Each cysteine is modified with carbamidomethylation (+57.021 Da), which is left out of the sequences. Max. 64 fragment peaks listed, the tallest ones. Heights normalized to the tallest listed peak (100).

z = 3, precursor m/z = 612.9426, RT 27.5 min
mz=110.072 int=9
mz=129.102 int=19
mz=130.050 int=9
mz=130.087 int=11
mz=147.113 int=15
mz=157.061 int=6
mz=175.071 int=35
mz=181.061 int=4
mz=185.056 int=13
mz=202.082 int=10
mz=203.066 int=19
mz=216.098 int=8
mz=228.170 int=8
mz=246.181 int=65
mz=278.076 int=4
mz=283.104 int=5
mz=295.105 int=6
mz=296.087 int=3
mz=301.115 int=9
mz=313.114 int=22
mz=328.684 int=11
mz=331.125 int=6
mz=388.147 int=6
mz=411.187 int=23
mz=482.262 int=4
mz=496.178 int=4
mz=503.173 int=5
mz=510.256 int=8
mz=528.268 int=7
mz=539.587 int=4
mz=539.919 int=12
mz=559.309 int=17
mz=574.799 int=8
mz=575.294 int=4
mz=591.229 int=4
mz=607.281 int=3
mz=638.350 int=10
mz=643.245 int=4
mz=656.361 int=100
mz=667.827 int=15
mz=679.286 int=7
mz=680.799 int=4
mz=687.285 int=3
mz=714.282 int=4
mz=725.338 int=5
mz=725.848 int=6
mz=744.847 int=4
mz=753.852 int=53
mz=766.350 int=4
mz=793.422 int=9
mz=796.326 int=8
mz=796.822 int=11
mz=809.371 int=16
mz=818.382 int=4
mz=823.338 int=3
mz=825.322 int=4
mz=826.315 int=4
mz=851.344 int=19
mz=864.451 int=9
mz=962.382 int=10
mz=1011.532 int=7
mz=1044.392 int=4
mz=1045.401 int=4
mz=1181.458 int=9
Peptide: N(deam)SQGDGEHFAHPPSEVK
Confidence: medium
Next best: NSQ(deam)GDGEHFAHPPSEVK (very low)
Organism: Homo sapiens
Fragment assignments, taking the likeliest candidate:
y(1): 147.113
y(2): 246.181
y(5): 559.309
y(6): 656.361
y(6)++: 328.684
y(7): 793.422
y(8): 864.451
y(9): 1011.532
y(10)++: 574.799
y(12)++: 667.827
y(13)++: 725.338
y(14)++: 753.852
b(2): 203.066
b(3): 331.125
b(4): 388.147
b(5): 503.173
b(10): 1044.392
b(11): 1181.458
b(11)++: 591.229
b(15)++: 796.326
y(1)-H2O: 129.102
y(1)-NH3: 130.087
y(2)-H2O: 228.170
y(6)-H2O: 638.350
y(14)-H2O++: 744.847
y(15)-NH3++: 809.371
b(2)-H2O: 185.056
b(3)-H2O: 313.114
b(13)-H2O++: 679.286
a(2): 175.071
int SQ: 216.098
int QGD: 301.115
int PPSE: 411.187
int PPSEV: 510.256
immonium H: 110.072
b(15)++ iso1: 796.822
b(10) iso1: 1045.401

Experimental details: The biological source of the sample is Homo sapiens. Fragmentation = HCD.